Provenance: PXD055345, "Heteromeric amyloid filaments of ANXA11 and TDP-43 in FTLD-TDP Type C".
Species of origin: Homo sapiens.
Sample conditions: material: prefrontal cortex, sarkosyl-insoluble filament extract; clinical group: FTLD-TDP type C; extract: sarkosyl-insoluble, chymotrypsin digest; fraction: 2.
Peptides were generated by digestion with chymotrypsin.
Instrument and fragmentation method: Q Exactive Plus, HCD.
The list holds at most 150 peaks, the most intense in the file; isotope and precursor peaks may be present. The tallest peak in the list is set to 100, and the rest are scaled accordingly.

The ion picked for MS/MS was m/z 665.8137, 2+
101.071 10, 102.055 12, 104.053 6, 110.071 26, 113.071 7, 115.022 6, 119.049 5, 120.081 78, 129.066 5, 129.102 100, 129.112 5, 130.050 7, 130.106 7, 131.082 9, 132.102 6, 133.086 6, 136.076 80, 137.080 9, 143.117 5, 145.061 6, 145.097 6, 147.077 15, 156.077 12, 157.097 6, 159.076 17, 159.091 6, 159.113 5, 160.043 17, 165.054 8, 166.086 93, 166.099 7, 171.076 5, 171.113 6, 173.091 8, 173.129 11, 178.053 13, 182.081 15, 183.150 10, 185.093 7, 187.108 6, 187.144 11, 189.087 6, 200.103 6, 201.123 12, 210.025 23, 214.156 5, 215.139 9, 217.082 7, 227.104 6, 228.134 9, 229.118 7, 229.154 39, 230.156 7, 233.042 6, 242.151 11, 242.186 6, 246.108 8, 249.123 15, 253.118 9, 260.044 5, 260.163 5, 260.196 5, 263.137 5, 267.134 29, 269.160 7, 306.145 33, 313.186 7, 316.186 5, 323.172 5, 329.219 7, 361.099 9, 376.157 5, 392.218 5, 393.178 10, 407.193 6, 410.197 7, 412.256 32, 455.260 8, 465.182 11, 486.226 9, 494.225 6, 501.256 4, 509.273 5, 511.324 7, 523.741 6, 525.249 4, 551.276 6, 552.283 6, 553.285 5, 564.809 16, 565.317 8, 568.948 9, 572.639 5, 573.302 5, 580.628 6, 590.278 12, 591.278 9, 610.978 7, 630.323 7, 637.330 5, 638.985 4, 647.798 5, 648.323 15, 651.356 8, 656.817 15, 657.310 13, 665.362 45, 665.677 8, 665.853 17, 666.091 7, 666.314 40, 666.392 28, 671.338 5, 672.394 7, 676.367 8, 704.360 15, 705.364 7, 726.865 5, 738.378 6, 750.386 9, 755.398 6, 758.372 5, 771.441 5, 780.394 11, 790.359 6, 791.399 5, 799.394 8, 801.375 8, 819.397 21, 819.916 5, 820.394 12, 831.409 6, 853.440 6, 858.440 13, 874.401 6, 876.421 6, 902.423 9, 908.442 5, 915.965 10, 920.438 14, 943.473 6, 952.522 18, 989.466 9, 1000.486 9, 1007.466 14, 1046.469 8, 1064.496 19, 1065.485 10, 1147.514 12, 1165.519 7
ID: KTVM[+15.9949]DIDTSGTF - high
Formula: C56H91N13O22S; Precursor mass error: +0.5 ppm; Explained intensity: 30%; Backbone bonds with an ion: 7 of 11; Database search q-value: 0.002; Source protein: Peroxisomal 2,4-dienoyl-CoA reductase [(3E)-enoyl-CoA-producing] (DECR2, Q9NUI1); Protein positions: 131-142; Species: Homo sapiens; Neutral mass: 1329.613 Da
Peak assignments: 166.086 y1, 267.134 y2, 329.219 b3, 704.360 b6, 819.397 b7, 410.197 b7++, 920.438 b8, 1007.466 b9, 1064.496 b10, 1165.519 b11, 249.123 y2-H2O, 306.145 y3-H2O, 393.178 y4-H2O, 494.225 y5-H2O, 412.256 b4-CH4SO, 755.398 b7-CH4SO, 801.375 b7-H2O, 902.423 b8-H2O, 943.473 b9-CH4SO, 989.466 b9-H2O, 1046.469 b10-H2O, 523.741 b10-H2O++, 1147.514 b11-H2O, 676.367 a6, 791.399 a7, 656.817 precursor-H2O++, 657.310 precursor-NH3++, 246.108 int TSG, 104.053 M immonium, 120.081 F immonium, 705.364 b6 isotope, 820.394 b7 isotope